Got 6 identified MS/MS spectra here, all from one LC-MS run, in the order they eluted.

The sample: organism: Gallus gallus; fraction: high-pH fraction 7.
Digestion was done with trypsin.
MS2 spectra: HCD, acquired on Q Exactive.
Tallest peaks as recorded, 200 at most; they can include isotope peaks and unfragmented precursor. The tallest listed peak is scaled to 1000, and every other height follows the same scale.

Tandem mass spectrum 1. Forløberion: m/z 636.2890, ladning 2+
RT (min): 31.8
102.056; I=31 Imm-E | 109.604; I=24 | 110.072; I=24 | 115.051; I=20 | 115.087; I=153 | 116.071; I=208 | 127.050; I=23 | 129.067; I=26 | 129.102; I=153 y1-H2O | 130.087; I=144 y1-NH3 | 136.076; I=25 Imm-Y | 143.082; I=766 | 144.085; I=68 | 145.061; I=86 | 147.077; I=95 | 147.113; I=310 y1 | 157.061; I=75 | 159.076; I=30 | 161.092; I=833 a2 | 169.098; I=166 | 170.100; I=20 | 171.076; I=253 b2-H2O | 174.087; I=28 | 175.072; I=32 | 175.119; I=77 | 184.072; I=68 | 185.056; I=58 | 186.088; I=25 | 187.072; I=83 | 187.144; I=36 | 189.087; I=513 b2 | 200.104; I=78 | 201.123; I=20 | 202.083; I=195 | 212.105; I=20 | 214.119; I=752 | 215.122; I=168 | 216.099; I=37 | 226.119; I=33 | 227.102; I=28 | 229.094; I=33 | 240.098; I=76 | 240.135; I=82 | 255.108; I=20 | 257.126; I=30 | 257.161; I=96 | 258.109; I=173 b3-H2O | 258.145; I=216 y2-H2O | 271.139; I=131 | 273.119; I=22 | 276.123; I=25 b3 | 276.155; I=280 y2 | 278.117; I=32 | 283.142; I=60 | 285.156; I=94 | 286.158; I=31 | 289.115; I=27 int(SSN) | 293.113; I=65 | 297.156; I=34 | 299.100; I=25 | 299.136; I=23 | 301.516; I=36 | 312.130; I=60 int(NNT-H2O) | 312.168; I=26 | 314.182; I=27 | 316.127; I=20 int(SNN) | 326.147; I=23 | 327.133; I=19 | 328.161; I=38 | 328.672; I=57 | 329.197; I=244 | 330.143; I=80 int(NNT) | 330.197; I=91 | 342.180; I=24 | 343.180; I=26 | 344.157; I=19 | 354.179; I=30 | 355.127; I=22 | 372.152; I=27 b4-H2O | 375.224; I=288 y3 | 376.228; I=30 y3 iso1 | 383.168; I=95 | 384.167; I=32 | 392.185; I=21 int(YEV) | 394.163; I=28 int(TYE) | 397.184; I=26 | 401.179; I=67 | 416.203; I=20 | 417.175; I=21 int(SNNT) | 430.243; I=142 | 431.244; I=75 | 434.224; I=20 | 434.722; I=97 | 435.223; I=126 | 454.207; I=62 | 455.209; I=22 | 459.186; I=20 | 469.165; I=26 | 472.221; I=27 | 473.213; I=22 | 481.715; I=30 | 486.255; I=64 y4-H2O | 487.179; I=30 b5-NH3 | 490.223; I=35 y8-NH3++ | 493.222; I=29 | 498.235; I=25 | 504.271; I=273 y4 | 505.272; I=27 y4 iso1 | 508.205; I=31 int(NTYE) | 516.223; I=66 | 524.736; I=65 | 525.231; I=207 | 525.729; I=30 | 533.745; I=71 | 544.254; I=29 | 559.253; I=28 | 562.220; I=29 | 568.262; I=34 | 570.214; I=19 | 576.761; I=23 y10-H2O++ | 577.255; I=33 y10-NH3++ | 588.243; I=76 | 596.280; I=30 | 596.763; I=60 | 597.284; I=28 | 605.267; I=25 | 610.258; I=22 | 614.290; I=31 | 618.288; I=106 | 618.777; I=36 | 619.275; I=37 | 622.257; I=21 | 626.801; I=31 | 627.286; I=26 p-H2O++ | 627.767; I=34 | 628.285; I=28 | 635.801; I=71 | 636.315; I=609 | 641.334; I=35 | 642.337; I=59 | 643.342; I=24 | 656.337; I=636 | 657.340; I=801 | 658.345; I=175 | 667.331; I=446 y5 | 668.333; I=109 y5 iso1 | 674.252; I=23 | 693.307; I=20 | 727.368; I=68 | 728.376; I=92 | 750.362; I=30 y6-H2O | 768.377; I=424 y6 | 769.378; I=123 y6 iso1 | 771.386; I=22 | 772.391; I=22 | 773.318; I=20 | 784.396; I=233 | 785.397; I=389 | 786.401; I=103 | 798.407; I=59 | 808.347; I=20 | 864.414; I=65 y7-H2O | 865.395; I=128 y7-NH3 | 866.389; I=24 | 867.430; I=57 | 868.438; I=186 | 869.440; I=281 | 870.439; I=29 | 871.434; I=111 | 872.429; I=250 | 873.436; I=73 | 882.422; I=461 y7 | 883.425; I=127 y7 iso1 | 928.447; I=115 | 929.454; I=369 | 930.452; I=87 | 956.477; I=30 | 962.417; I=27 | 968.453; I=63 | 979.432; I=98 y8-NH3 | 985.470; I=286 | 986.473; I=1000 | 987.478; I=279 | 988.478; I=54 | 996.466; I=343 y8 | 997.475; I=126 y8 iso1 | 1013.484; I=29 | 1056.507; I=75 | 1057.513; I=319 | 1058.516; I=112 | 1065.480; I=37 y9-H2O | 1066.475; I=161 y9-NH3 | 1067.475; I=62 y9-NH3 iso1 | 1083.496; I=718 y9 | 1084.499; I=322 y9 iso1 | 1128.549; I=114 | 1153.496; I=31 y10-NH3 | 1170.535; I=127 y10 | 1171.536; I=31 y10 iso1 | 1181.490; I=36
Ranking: {"TSSNNTYEVEK": "firm, 99%"}
Chemical formula: C52H82N14O23
Intensity explained: 36%
Backbone bonds with an ion: 10 of 10
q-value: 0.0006

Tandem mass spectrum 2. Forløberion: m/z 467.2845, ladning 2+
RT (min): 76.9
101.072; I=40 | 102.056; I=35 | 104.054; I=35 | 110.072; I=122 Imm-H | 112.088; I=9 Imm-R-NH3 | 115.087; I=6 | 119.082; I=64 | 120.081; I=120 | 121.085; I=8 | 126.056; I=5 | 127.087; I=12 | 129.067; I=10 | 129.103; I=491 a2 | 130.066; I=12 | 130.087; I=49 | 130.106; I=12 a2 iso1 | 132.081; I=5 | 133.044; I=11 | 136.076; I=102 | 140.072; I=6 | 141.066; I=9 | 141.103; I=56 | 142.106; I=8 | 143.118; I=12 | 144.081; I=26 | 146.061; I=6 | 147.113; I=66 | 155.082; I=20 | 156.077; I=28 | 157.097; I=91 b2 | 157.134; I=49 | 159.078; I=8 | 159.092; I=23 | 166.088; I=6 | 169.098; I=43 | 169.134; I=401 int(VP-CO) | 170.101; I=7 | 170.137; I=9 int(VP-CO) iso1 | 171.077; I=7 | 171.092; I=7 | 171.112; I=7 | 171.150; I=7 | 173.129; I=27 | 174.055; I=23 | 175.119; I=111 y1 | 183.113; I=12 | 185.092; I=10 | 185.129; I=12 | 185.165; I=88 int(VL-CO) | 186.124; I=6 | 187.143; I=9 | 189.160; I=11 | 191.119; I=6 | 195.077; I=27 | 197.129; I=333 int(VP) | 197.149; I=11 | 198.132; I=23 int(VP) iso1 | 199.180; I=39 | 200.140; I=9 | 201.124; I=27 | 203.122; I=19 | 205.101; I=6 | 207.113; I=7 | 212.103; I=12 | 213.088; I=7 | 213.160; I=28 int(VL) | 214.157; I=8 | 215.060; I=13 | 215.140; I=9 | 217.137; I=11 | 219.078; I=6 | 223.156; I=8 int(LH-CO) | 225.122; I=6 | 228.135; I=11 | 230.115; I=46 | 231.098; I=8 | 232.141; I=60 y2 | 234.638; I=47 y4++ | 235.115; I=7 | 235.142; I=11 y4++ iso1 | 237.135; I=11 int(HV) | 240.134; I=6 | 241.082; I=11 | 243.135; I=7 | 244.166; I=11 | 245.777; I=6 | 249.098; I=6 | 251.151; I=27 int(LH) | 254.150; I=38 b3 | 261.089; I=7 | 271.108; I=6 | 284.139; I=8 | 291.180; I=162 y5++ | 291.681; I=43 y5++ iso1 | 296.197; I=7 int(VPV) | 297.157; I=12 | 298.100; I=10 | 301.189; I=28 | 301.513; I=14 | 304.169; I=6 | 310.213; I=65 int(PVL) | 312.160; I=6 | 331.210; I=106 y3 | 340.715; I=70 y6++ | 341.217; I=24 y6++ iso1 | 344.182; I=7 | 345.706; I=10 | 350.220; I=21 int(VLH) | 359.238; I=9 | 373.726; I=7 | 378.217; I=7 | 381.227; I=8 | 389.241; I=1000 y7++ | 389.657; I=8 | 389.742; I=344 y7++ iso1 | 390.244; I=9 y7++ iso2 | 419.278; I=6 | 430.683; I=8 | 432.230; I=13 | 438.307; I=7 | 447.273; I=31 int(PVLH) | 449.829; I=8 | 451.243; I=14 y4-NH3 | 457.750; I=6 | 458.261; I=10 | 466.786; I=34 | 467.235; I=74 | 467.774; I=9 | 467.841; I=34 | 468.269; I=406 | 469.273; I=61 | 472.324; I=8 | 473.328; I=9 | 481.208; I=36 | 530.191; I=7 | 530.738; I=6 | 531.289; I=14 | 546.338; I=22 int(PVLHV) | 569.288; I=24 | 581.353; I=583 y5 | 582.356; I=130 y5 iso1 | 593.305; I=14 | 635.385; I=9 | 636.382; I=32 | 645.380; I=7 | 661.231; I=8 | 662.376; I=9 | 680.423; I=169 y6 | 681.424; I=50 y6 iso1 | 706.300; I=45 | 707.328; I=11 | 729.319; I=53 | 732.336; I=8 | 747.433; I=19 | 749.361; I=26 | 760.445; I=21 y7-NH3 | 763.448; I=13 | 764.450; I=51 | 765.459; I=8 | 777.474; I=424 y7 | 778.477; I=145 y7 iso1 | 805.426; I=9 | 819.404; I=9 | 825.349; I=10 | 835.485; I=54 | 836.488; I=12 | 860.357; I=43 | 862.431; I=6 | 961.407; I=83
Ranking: {"GVPVLHVGR": "firm, 99%"}
Chemical formula: C42H72N14O10
Intensity explained: 65%
Backbone bonds with an ion: 7 of 8
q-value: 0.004

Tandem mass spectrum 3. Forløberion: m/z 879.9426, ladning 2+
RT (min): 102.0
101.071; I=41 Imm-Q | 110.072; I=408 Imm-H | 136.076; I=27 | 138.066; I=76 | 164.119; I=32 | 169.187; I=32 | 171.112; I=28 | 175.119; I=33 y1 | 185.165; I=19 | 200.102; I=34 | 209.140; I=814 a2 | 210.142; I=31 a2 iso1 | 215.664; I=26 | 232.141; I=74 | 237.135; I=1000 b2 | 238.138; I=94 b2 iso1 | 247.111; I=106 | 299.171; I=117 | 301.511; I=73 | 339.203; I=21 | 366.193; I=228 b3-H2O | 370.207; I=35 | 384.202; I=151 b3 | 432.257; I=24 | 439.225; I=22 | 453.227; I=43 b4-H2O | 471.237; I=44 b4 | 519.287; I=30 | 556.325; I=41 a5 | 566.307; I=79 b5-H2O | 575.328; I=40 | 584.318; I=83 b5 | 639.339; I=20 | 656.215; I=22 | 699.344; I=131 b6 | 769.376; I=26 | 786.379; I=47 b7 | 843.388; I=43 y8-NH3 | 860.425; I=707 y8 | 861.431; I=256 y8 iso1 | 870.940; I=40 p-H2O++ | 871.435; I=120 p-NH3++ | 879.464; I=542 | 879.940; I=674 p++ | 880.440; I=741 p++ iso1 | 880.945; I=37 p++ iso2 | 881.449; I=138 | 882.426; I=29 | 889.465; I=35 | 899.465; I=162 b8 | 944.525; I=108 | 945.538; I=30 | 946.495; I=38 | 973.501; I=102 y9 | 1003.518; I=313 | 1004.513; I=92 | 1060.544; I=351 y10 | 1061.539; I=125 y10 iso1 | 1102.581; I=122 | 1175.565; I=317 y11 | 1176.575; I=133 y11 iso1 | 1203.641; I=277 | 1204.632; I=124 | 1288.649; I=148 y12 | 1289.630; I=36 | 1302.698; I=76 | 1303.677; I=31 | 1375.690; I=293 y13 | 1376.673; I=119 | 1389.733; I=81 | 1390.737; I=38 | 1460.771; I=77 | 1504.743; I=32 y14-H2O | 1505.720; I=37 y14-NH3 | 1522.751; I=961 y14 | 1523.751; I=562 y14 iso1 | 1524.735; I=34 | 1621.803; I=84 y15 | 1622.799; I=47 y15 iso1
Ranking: {"HVFSLDSLPANSQTSR": "firm, 99%"}
Chemical formula: C75H119N23O26
Intensity explained: 74%
Backbone bonds with an ion: 9 of 15
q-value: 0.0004
Another precursor seems to contribute: VAQASVTVGGEQISSIGR, 2+, precursor 879.98. Ions: 171.112 b2, 232.141 y2, 299.171 b3, 370.207 b4, 432.257 y4, 519.287 y5, 946.495 y9, 1003.518 y10, 1102.581 y11, 1203.641 y12, 1302.698 y13, 1389.733 y14, 1460.771 y15

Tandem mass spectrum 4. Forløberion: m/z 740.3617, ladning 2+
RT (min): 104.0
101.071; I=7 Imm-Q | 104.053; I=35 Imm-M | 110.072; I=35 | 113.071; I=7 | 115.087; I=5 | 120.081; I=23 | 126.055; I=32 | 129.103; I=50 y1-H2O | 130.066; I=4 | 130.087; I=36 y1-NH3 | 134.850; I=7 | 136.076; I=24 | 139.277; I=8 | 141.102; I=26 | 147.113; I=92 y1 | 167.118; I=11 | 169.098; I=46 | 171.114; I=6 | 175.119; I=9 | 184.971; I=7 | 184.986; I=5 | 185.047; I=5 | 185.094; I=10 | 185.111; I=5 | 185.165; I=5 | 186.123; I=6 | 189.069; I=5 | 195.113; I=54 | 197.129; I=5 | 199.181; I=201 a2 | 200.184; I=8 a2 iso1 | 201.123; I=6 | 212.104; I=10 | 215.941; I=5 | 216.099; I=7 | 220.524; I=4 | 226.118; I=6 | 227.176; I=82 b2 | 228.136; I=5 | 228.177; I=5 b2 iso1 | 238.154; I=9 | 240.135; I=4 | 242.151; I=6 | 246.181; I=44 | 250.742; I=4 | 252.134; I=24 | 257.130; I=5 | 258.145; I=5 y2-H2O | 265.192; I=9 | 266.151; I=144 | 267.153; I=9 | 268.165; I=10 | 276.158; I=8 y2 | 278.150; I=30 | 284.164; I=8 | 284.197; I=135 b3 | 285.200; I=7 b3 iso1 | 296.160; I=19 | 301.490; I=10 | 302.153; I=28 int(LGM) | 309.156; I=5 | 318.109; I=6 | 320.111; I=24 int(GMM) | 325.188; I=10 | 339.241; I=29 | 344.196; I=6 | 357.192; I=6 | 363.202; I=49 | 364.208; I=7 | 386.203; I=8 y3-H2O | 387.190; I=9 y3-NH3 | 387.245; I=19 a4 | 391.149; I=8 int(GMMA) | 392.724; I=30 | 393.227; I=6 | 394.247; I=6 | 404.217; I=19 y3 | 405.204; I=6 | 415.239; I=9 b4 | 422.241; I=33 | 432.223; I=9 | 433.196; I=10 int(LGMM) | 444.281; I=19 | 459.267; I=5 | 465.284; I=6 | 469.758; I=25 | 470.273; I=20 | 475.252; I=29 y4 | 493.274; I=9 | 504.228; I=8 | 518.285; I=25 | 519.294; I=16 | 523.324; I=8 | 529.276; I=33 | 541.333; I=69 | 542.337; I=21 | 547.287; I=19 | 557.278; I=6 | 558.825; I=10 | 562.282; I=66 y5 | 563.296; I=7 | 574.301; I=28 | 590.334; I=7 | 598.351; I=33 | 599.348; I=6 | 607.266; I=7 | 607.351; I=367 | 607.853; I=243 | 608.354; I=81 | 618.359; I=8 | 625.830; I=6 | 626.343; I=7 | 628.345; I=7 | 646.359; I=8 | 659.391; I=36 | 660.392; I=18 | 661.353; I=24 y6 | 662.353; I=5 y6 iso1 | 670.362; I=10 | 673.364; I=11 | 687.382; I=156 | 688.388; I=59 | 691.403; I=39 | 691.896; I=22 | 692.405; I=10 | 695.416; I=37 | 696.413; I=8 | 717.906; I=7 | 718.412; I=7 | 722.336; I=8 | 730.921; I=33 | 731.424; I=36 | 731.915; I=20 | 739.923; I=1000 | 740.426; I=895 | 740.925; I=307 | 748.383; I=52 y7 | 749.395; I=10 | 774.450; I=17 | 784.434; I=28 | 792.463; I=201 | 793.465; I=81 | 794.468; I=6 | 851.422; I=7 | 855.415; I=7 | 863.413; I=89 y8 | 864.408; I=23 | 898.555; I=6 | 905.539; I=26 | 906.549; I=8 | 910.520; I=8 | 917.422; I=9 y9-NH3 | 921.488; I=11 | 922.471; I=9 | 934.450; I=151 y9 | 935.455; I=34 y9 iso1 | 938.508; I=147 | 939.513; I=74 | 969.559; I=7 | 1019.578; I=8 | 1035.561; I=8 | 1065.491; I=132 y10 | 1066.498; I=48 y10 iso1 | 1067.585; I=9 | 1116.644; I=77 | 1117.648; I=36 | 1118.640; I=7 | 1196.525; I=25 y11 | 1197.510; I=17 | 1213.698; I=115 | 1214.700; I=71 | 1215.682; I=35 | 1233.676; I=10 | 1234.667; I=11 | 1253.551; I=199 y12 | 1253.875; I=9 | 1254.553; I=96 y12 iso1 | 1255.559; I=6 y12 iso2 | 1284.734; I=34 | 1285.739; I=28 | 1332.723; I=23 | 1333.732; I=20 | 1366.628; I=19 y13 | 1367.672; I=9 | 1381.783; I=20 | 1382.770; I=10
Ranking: {"ILGMMADSVSAQEK": "firm, 99%"}
Chemical formula: C61H106N16O22S2
Intensity explained: 23%
Backbone bonds with an ion: 13 of 13
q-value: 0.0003

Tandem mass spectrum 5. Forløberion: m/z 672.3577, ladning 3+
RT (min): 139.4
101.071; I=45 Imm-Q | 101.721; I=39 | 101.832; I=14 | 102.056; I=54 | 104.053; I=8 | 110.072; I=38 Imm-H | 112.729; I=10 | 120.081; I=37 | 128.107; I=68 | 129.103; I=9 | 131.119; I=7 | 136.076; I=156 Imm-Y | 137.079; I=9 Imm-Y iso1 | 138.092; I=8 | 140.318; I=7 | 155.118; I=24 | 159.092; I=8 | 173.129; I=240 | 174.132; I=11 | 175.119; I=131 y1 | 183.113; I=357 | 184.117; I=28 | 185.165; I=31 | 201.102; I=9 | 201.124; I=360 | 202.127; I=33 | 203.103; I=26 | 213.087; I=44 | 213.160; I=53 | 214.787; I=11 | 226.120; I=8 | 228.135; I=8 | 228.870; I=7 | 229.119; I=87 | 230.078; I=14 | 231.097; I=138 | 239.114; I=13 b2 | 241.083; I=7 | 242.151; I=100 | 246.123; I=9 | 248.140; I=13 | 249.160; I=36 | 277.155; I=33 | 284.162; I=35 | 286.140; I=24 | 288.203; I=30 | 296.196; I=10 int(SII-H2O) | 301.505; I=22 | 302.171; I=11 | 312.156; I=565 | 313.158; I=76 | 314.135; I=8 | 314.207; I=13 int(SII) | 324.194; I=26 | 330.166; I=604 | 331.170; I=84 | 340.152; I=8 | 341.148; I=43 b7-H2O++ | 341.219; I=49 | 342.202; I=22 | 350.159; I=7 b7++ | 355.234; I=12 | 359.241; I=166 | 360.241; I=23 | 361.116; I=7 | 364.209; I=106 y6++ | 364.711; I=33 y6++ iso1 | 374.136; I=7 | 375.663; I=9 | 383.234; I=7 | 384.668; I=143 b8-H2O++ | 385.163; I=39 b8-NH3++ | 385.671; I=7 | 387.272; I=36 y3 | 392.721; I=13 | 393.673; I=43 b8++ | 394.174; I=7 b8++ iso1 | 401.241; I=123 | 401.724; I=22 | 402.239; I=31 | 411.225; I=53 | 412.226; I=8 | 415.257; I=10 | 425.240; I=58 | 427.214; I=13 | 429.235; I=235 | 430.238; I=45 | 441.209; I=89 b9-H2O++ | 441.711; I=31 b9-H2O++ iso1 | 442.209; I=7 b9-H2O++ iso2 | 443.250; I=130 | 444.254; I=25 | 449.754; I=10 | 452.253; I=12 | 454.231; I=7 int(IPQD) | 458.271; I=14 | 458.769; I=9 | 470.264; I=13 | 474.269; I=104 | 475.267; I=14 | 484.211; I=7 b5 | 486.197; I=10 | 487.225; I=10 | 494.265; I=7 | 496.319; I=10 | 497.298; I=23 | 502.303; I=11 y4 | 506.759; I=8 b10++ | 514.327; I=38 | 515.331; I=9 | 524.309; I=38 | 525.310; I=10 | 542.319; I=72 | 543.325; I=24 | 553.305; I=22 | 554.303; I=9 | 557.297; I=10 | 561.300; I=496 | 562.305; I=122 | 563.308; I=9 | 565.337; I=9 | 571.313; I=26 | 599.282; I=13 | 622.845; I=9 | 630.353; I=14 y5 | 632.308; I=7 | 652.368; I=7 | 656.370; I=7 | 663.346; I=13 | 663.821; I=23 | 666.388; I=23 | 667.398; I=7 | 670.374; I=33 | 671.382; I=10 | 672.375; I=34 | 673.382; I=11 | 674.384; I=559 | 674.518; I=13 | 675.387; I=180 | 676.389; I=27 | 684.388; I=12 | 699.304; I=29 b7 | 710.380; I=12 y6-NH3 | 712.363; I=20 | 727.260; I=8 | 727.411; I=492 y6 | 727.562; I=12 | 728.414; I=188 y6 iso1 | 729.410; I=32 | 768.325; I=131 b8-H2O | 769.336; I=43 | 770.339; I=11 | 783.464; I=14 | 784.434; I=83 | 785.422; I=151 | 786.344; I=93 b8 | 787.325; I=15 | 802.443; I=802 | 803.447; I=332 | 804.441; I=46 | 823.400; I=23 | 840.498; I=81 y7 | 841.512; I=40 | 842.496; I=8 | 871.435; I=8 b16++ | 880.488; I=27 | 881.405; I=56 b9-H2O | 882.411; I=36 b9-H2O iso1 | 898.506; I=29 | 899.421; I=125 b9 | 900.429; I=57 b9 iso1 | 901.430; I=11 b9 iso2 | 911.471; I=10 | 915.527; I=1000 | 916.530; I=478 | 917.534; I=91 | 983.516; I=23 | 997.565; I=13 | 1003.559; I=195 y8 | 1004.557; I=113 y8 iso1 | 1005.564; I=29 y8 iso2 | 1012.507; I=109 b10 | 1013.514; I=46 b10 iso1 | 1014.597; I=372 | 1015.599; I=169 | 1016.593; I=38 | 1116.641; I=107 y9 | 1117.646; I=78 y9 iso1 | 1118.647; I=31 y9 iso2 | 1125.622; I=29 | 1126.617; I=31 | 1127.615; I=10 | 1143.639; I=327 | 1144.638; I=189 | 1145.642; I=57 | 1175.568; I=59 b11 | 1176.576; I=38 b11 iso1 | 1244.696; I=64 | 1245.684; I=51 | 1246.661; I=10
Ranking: {"HTSTGSQSIIYIPQDIVR": "firm, 99%"}
Chemical formula: C88H143N25O29
Intensity explained: 22%
Backbone bonds with an ion: 13 of 17
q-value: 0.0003
Another precursor seems to contribute: VTEVLQLSDALR, 2+, precursor 672.38. Ions: 201.124 b2, 288.203 y2, 330.166 b3, 359.241 y3, 429.235 b4, 474.269 y4, 542.319 b5, 561.300 y5, 670.374 b6, 674.384 y6, 783.464 b7, 802.443 y7, 915.527 y8, 1014.597 y9, 1143.639 y10

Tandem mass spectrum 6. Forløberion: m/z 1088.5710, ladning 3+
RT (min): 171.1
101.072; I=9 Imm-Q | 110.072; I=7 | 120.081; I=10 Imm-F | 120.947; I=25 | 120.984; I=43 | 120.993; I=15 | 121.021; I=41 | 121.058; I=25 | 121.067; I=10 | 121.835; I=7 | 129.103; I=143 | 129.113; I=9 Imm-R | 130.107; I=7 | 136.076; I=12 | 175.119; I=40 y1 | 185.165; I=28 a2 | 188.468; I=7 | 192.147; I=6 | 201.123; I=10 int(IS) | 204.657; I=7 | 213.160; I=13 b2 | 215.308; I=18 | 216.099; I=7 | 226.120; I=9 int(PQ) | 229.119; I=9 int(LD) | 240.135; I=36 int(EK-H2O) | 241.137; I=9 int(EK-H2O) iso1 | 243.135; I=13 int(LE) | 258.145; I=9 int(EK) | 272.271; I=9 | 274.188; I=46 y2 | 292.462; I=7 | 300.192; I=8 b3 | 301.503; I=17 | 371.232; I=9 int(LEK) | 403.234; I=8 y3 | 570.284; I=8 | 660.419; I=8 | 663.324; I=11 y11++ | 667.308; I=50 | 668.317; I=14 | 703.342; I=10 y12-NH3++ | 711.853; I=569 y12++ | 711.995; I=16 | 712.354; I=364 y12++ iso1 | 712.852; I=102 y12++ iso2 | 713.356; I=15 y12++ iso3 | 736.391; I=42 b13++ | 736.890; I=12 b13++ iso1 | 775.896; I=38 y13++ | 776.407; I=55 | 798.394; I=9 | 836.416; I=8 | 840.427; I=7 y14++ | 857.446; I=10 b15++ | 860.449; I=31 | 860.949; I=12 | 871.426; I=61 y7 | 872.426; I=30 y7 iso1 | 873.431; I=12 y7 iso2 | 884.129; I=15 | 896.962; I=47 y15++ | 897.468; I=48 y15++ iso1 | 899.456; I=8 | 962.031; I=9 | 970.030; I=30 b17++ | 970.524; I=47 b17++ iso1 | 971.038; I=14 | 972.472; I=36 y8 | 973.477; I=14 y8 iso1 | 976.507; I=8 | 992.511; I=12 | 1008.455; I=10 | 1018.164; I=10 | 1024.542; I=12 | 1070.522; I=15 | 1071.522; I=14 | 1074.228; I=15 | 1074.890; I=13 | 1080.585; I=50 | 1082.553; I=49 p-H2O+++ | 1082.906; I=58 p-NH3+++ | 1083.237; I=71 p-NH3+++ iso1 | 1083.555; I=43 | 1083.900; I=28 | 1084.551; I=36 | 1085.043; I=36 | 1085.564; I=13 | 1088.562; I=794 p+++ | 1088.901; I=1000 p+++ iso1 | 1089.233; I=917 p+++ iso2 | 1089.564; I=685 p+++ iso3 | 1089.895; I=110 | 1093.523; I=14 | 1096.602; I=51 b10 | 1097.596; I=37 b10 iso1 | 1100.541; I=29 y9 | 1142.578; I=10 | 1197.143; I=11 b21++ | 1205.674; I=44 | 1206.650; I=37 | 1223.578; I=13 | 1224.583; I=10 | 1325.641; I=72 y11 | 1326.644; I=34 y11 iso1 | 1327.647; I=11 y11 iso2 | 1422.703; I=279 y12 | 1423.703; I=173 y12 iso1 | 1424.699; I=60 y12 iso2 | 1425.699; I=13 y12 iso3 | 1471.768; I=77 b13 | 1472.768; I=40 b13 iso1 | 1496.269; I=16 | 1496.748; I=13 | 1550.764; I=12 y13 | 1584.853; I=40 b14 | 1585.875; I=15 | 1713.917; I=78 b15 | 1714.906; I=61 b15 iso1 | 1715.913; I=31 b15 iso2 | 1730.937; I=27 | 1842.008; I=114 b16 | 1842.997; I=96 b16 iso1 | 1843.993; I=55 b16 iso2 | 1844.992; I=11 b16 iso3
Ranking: {"VISLSDRPLDFLDLEKPPQQTPQNEEVR": "firm, 99%"}
Chemical formula: C143H231N39O48
Intensity explained: 84%
Backbone bonds with an ion: 14 of 27
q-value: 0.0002